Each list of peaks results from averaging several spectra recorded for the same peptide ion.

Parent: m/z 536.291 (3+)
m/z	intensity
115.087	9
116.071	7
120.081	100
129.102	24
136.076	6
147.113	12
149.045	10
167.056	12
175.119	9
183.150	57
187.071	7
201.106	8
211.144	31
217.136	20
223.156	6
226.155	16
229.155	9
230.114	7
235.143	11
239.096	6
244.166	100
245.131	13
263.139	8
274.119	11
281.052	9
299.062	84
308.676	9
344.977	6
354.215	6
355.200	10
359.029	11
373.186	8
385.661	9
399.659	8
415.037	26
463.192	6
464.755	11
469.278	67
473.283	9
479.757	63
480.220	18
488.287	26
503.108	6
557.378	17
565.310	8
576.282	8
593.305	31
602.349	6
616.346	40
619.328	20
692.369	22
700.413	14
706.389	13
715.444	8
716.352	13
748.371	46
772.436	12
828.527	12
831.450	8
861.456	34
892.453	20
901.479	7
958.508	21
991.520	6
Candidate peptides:
1. NDLHLIEGVFPQPK (confidence 0.99)
Modifications: none | Elemental formula: C74H115N19O21 | Calculated mass: 1605.8515 Da | Matched intensity: 42% | Bond coverage: 9 of 13
Fragment matches:
115.087	9	?
116.071	7	?
120.081	100	Imm-F
129.102	24	y1-H2O+
136.076	6	?
147.113	12	y1+
149.045	10	?
167.056	12	?
175.119	9	?
183.150	57	?
187.071	7	?
201.106	8	?
211.144	31	?
217.136	20	?
223.156	6	?
226.155	16	y2-H2O+
229.155	9	?
230.114	7	?
235.143	11	y4++
239.096	6	?
244.166	100	y2+
245.131	13	?
263.139	8	?
274.119	11	?
281.052	9	?
299.062	84	?
308.676	9	y5++
344.977	6	?
354.215	6	y3-H2O+
355.200	10	y3-NH3+
359.029	11	?
373.186	8	internal FPQ
385.661	9	?
399.659	8	?
415.037	26	?
463.192	6	b4-NH3+
464.755	11	?
469.278	67	y4+
473.283	9	?
479.757	63	?
480.220	18	b4+
488.287	26	?
503.108	6	?
557.378	17	?
565.310	8	a5+
576.282	8	b5-NH3+
593.305	31	b5+
602.349	6	?
616.346	40	y5+
619.328	20	?
692.369	22	?
700.413	14	?
706.389	13	b6+
715.444	8	?
716.352	13	?
748.371	46	?
772.436	12	y7+
828.527	12	?
831.450	8	?
861.456	34	?
892.453	20	b8+
901.479	7	y8+
958.508	21	?
991.520	6	b9+

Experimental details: The sample material stems from Escherichia coli. Fragmented using HCD.